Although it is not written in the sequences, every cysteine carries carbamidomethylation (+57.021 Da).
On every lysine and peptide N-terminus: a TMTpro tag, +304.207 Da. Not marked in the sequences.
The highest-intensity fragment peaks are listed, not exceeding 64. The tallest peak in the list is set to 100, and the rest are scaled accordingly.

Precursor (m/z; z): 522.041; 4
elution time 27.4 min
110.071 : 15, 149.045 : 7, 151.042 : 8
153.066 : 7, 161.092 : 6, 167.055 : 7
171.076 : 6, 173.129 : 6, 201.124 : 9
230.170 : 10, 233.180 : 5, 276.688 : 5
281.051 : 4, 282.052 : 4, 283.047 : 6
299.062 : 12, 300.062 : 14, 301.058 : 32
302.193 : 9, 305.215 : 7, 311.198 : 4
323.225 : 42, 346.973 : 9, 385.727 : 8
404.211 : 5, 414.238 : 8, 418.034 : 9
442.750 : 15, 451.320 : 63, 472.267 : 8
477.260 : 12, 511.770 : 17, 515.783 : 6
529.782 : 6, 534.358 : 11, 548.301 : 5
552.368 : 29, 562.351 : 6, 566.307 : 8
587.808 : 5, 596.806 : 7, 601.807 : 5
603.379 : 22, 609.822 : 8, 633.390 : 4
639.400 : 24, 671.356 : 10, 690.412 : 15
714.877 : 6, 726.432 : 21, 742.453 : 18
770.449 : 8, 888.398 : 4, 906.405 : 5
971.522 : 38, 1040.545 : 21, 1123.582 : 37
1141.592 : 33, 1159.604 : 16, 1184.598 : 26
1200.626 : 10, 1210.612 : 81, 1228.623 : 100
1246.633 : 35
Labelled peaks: y1 +K (451.320), y2 +T (552.368), y2^2 (276.688), y3 +S (639.400), y4 +S (726.432), b3 +ISQ (633.390), b4 +H (770.449), b4^2 (385.727), b5^2 +G (414.238), b6^2 +G (442.750), b7 +S (971.522), b8^2 +S (529.782), b9 +T (1159.604), b10 +S (1246.633), y2-18 (534.358), y3-18^2 (311.198), b7-18^2 (477.260), b8-18 (1040.545), b9-18 (1141.592), b10-18 (1228.623), b11-18^2 (671.356), b12-18^2 (714.877), a4 (742.453), internal-SL-28 (173.129), internal-SL (201.124), imm. H (110.071), tag ion (305.215)
Proposed peptide: ISQHGGSSTSLSSTK (0.99)
Modified residues: only the fixed ones
Calculated monoisotopic mass: 2084.1359 Da
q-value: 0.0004
Source protein: Serine/threonine-protein kinase DCLK1 (Dclk1, O08875)
Residues: 39-53
Taxon: Rattus norvegicus
Observed mass: 2084.135 Da
Order taken from the database: I1-Q3

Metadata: The sample under study is from Rattus norvegicus. The sample: material: hippocampus; time: young adult (8 weeks old at start); tmt mix: ethanol gavage and water gavage rats; fraction: 9. The proteins underwent trypsin digestion. Note that the instrument was Q Exactive HF.